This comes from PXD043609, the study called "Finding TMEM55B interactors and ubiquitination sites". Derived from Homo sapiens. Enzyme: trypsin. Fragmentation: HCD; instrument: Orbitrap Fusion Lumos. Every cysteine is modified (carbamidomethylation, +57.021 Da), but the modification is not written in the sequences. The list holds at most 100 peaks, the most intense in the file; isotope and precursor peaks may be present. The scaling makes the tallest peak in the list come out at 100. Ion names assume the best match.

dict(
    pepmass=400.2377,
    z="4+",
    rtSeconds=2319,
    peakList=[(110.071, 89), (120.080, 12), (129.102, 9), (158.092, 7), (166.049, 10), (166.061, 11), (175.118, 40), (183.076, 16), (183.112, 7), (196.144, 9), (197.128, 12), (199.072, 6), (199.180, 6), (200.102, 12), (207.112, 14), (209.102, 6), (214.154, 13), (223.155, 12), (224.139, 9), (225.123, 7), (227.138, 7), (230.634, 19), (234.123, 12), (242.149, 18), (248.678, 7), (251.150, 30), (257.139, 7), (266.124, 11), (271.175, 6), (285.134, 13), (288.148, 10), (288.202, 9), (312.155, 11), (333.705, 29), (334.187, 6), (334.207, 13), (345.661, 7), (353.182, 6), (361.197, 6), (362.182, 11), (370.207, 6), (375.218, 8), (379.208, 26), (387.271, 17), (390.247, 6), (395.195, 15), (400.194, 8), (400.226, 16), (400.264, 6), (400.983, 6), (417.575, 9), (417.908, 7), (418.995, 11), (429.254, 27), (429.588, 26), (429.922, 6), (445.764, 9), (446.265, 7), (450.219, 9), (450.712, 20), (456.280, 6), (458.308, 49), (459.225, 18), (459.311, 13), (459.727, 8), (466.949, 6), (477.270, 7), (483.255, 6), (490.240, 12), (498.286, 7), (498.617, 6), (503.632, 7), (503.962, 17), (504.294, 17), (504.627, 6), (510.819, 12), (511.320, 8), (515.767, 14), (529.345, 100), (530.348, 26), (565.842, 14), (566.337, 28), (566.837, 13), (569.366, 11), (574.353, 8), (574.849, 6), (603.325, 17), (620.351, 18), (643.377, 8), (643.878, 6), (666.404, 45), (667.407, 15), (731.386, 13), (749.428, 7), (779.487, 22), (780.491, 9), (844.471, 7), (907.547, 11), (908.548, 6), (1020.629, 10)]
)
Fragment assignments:
y(1) +R 175.118
y(2) +L 288.202
y(3) +V 387.271
y(4) +A 458.308
y(5) +A 529.345
y(6) +H 666.404
y(6)^2 333.705
y(7) +L 779.487
y(7)^2 390.247
y(8) +Q 907.547
y(9) +L 1020.629
y(9)^2 510.819
y(11)^2 +HQ 643.377
y(11)^3 429.254
y(12)^3 +L 466.949
b(2) +AQ 200.102
y(1)-NH3 158.092
y(2)-NH3 271.175
y(8)-NH3^2 445.764
y(10)-NH3^2 566.337
b(2)-NH3 183.076
HA internal 209.102
QL-CO internal 214.154
LH-CO internal 223.155
QL internal 242.149
LH internal 251.150
HQ internal 266.124
QLQ internal 370.207
QLH internal 379.208
imm. H 110.071
y(6)^2 iso1 334.207
y(11)^3 iso1 429.588
y(11)^3 iso2 429.922
y(8)-NH3^2 iso1 446.265
y(4) iso1 459.311
y(9)^2 iso1 511.320
y(5) iso1 530.348
y(10)-NH3^2 iso1 566.837
y(11)^2 iso1 643.878
y(6) iso1 667.407
y(7) iso1 780.491
y(8) iso1 908.548
Candidate: AQLHQLQLHAAVLR
Confidence: firm, 99%
Lower-ranked matches: nothing close
PTMs: none
Precursor error: +0.3 ppm
Explained intensity: 59%
Bonds covered: 11 of 13
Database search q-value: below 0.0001
Source protein: V-type proton ATPase 116 kDa subunit a 3 (TCIRG1, Q13488)
Species: Homo sapiens
Neutral mass: 1596.922 Da